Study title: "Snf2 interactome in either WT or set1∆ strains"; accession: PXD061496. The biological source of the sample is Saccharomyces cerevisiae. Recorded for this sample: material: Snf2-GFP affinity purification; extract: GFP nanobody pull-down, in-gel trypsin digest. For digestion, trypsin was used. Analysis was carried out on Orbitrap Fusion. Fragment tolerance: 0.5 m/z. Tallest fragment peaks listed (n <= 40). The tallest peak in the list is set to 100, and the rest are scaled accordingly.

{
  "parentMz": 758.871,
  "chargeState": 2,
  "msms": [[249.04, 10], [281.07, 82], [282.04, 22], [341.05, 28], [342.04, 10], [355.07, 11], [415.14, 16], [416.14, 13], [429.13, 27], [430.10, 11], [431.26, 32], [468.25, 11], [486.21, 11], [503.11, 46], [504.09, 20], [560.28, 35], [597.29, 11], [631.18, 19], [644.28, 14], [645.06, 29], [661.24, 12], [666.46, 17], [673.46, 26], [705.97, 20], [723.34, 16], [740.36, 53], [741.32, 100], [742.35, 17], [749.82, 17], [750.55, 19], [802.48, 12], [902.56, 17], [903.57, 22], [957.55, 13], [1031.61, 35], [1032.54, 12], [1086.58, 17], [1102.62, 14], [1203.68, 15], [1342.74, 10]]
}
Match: GQQTAQTQ(+0.98)LEQQR
Estimated confidence: very likely
Close rivals: GQQTAQ(+0.98)TQLEQQR [long shot]
The doubt is over which residue is modified.
Modified residues: deamidation on Q8; Formula: C60H101N21O25; Share of listed intensity explained: 35%; Bonds covered: 10 of 12; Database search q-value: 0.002; From protein: SWI/SNF chromatin-remodeling complex subunit SNF5 (SNF5, P18480); Measured neutral mass: 1515.727 Da; Residues whose order the peaks leave open: G1-Q2
Peak identities, taking the likeliest candidate: b4 at 415.14 | y3 at 431.26 | b5-H2O at 468.25 | b5 at 486.21 | y4 at 560.28 | b6-NH3 at 597.29 | y11++ at 666.46 | y5 at 673.46 | p-H2O++ at 749.82 | y6 at 802.48 | y7 at 903.57 | b9 at 957.55 | y8 at 1031.61 | y8 isotope at 1032.54 | b10 at 1086.58 | y9 at 1102.62 | y10 at 1203.68 | b12 at 1342.74